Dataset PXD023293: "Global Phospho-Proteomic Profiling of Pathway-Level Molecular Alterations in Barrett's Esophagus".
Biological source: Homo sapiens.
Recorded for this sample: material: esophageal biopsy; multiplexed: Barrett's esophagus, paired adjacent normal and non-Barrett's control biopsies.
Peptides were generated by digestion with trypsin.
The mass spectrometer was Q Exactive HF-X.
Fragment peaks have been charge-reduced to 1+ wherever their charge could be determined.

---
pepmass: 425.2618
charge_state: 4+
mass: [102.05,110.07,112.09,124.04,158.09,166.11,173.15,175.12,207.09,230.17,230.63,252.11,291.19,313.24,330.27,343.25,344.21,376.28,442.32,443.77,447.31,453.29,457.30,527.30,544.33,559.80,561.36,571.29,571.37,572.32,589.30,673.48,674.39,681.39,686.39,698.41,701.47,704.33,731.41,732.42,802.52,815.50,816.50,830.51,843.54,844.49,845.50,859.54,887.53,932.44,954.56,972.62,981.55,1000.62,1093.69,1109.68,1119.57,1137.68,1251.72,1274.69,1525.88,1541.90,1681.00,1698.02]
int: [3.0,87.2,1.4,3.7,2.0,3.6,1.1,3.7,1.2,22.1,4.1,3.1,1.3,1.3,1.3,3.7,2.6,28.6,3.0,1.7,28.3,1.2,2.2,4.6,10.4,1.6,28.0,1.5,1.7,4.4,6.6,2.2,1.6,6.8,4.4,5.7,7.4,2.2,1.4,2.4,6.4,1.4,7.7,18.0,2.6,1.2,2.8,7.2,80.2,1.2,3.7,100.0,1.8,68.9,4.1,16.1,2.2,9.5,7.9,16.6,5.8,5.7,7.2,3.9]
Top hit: [+229.1629]-NK[+229.1629]EGLHNAK[+229.1629]
Match probability: 99%
Modified residues: a TMT 6/10/11-plex tag on the N-terminus, a TMT 6/10/11-plex tag on K2 and a TMT 6/10/11-plex tag on K9
Formula: C66[13C]12H131N18[15N]3O20
Cleavages seen: 8 of 8
Species: Homo sapiens
Measured neutral mass: 1697.018 Da
Order not shown by the fragments: none
Labelled peaks: 102.05 is imm. E; 110.07 is imm. H; 230.17 is tag ion; 252.11 is int. HN; 344.21 is b1; 376.28 is y1; 447.31 is y2; 544.33 is y3-NH3; 561.36 is y3; 673.48 is a2; 681.39 is y4-NH3; 698.41 is y4; 701.47 is b2; 802.52 is a3; 830.51 is b3; 859.54 is a4; 887.53 is b4; 972.62 is a5; 1000.62 is b5; 1109.68 is a6; 1137.68 is b6; 1251.72 is b7; 1698.02 is parent